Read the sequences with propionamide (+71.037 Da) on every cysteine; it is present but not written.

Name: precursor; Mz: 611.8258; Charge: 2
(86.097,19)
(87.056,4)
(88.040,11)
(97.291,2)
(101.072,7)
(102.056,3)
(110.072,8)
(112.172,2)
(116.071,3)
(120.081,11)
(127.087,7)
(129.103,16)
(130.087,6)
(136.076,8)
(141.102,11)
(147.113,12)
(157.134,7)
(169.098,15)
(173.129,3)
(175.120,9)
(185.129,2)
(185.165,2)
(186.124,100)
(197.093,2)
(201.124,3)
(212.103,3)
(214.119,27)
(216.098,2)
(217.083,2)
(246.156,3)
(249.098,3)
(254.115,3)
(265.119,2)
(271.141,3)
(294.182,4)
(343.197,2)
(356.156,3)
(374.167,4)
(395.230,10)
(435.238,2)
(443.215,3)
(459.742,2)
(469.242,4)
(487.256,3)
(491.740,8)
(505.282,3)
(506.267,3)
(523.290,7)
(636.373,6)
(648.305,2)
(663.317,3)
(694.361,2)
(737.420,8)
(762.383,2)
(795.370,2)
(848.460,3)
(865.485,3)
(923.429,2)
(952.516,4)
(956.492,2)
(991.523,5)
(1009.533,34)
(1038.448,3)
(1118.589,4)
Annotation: 147.11 [y1 +K]; 294.18 [y2 +F]; 395.23 [y3 +T]; 523.29 [y4 +Q]; 636.37 [y5 +L]; 737.42 [y6 +T]; 865.49 [y7 +Q]; 952.52 [y8 +S]; 1009.53 [y9 +G]; 214.12 [b2 +NV]; 271.14 [b3 +G]; 129.10 [y1-18]; 130.09 [y1-17]; 505.28 [y4-18]; 506.27 [y4-17]; 848.46 [y7-17]; 991.52 [y9-18]; 197.09 [b2-17]; 254.12 [b3-17]; 87.06 [a1]; 186.12 [a2]; 216.10 [int(SQ)]; 343.20 [int(QTL)]; 374.17 [int(GSQT)]; 86.10 [imm. L/I]; 101.07 [imm. Q]; 120.08 [imm. F]
Top hit: NVGSQTLQTFK (0.99)
Calculated monoisotopic mass: 1221.6354 Da
Bond coverage: 9 of 10
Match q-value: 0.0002
From protein: Integrin alpha-IIb (ITGA2B, P08514)
Protein positions: 109-119
Order not fixed by the main ion series: N1-V2

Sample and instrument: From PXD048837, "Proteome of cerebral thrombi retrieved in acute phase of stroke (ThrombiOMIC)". Sample species: Homo sapiens. Proteins were subjected to digestion with trypsin. The instrument was Q Exactive, and the fragmentation method was HCD.